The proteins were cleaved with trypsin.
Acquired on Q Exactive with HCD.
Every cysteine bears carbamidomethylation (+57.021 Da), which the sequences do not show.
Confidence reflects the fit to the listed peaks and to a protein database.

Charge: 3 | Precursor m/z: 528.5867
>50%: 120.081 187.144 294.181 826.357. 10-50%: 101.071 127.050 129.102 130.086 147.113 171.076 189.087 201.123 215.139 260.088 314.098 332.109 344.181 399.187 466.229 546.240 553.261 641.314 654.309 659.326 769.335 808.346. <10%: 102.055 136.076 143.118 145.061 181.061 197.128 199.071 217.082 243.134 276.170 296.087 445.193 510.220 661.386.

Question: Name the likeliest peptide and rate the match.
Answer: TLESDIVGDTSGDFK - confident, 99%

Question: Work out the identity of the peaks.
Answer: 102.055 (immonium E), 120.081 (immonium F), 127.050 (int SG-H2O), 129.102 (y1-H2O), 130.086 (y1-NH3), 145.061 (int SG), 147.113 (y1), 171.076 (int TS-H2O), 187.144 (a2), 189.087 (int TS), 197.128 (b2-H2O), 199.071 (int ES-H2O), 215.139 (b2), 217.082 (int ES), 243.134 (int LE), 260.088 (int SGD), 276.170 (y2-H2O), 294.181 (y2), 314.098 (int ESD-H2O), 332.109 (int ESD), 344.181 (b3), 445.193 (int LESD), 466.229 (y4), 546.240 (b5), 553.261 (y5), 641.314 (b6-H2O), 654.309 (y6), 659.326 (b6), 769.335 (y7), 808.346 (y8-H2O), 826.357 (y8)

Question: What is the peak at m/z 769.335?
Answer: At m/z 769.335: y7, corresponding to the last 7 residues (DTSGDFK), charge 1+.

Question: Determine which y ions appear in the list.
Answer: y1, y2, y4, y5, y6, y7 and y8.

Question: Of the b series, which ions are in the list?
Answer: b2, b3, b5 and b6.

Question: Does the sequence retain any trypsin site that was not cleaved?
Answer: None were missed.